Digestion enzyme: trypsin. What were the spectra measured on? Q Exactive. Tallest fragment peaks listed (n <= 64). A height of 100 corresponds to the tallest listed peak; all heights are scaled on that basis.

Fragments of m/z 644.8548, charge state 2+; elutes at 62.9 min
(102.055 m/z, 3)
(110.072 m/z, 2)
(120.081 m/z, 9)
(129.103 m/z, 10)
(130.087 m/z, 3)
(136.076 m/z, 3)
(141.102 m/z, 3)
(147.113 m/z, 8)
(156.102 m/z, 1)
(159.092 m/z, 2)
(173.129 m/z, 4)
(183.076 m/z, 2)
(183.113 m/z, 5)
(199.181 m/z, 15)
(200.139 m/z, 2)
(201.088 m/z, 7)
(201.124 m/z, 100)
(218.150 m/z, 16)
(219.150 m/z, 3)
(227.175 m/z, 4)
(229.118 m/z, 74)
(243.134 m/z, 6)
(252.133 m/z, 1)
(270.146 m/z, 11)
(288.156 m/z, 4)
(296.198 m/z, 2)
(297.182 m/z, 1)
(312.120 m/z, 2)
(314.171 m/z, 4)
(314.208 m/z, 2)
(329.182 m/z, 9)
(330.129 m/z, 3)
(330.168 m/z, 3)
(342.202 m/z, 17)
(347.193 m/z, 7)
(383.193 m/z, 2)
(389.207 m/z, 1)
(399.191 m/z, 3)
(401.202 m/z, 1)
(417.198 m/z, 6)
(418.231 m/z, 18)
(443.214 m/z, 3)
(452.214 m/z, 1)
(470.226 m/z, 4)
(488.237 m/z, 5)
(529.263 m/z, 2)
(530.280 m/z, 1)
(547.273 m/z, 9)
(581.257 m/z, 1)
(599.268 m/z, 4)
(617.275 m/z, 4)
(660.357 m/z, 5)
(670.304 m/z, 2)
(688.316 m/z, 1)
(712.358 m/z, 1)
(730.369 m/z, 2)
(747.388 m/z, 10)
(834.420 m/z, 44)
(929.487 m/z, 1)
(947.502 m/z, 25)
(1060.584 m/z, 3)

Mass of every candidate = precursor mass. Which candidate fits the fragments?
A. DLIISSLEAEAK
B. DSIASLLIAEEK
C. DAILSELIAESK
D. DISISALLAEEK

Candidate A: DLIISSLEAEAK. Matching the b and y ions to the spectrum gives 12 for A, 1 for B, 1 for C and 3 for D.

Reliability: 99%
Fragment matches:
- 102.055: E immonium
- 129.103: y1-H2O
- 130.087: y1-NH3
- 147.113: y1
- 183.076: internal-EA-H2O
- 199.181: internal-LI-CO
- 200.139: y2-H2O
- 201.088: internal-EA
- 201.124: a2
- 218.150: y2
- 227.175: internal-LI
- 229.118: b2
- 243.134: internal-LE
- 270.146: internal-ISS-H2O
- 288.156: internal-ISS
- 312.120: internal-EAE-H2O
- 314.171: internal-LEA
- 314.208: a3
- 329.182: y3-H2O
- 330.129: internal-EAE
- 330.168: y3-NH3
- 342.202: b3
- 347.193: y3
- 401.202: y4-NH3
- 417.198: internal-SSLE
- 418.231: y4
- 443.214: internal-LEAE
- 529.263: y5-H2O
- 547.273: y5
- 660.357: y6
- 730.369: y7-NH3
- 747.388: y7
- 834.420: y8
- 929.487: y9-H2O
- 947.502: y9
- 1060.584: y10